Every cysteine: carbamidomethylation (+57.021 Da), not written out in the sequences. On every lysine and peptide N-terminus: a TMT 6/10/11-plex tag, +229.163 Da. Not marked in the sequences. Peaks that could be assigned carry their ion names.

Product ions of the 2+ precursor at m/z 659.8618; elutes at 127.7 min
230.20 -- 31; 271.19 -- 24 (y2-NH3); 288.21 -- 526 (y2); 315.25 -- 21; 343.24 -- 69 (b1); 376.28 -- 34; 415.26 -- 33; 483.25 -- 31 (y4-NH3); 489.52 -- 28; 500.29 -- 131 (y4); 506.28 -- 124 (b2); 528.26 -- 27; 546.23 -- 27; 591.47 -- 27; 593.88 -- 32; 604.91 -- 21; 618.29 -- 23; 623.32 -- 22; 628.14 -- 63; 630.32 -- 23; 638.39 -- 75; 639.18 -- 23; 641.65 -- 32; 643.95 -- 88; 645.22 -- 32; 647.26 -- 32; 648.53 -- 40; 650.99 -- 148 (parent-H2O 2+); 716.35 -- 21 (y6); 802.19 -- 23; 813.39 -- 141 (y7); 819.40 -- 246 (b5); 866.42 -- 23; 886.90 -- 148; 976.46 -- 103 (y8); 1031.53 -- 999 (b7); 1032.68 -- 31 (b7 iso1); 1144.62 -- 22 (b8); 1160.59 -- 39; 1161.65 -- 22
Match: LYPSEPDLR
Assignment confidence: 99%
Competing matches: none in contention
Monoisotopic mass: 1317.7132 Da | Precursor error: -3.1 ppm | Cleavages seen: 6 of 8 | Protein match: Coiled-coil domain-containing protein 22 (Ccdc22, P86182) | Taxon: Rattus norvegicus | Observed mass: 1317.709 Da

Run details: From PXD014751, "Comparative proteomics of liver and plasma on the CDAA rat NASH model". Derived from Rattus norvegicus. Sample conditions: strain: Han Wistar (RjHan:WI); time: 12 weeks on diet; diet: CDAA and CSAA animals mixed in one TMT plex. Peptides were produced with trypsin as the protease. Fragmentation by CID; spectra measured on Orbitrap Fusion Lumos. The fragment scans are low resolution (about ±0.5 m/z).